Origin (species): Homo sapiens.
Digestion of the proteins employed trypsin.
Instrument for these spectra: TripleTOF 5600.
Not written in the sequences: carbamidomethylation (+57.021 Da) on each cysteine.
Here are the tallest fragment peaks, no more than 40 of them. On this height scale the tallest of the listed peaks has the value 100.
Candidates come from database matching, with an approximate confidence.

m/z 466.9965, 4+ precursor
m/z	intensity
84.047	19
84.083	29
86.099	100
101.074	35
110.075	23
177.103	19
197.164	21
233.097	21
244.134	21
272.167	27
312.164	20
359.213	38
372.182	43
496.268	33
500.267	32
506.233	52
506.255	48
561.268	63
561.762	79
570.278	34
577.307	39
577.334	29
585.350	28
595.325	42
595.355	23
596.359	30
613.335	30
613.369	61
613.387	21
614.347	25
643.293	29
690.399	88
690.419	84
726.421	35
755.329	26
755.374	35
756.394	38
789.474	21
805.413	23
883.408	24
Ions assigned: y2 +PR at 272.167, y4 +HS at 496.268, y5 +V at 595.325, y6 +C at 755.374, y7 +Q at 883.408, y9(2+) +GA at 506.233, y10(2+) +Q at 570.278, b4 at 500.267, b6 +LI at 726.421, y5-H2O at 577.307, y10-H2O(2+) at 561.268, y10-NH3(2+) at 561.762, b5-H2O at 595.355, imm(L/I) at 86.099
ID: KLEELIQGAQCVHSPR
Est. probability: 0.99
Mods: only the fixed ones; Chemical formula: C79H133N25O25S; Calculated monoisotopic mass: 1863.9625 Da; Mass error: -3.0 ppm; Intensity explained: 42%; Backbone bonds with an ion: 8 of 15; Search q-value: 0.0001; Source protein: Superkiller complex protein 2 (SKIC2, Q15477); Observed mass: 1863.957 Da